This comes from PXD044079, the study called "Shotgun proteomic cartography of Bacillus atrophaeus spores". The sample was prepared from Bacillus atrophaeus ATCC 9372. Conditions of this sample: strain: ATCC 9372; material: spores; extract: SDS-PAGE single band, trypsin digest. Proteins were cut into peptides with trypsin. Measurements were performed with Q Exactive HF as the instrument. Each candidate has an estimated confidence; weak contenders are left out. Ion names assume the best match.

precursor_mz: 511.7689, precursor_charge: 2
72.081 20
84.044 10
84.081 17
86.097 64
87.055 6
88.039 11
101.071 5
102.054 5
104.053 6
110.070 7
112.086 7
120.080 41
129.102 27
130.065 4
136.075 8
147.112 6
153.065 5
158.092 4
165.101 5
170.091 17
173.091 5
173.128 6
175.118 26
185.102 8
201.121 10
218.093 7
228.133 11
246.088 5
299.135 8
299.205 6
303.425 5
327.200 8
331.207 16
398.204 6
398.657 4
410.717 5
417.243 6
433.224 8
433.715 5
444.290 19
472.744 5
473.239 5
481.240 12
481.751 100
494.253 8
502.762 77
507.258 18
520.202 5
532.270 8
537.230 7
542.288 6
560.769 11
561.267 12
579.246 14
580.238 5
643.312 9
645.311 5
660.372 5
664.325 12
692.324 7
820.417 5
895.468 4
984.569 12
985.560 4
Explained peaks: 72.081 = V immonium | 86.097 = L/I immonium | 87.055 = a2 | 112.086 = R-NH3 immonium | 158.092 = y1-NH3 | 175.118 = y1 | 228.133 = b3 | 299.135 = y5^2 | 299.205 = a4 | 327.200 = b4 | 331.207 = y3 | 398.204 = y7^2 | 444.290 = y4 | 502.762 = prec-H2O^2 | 579.246 = b6 | 580.238 = y5-NH3 | 692.324 = b7
Top candidate: GGLVVDIGVR plus a calcium ion in place of two protons (+37.947 Da), site not determined, probability 0.90
Protein match: 30S ribosomal protein S1 (rpsA, A0ABN3ZBF6) | Location: 115-124 | Measured neutral mass: 1021.523 Da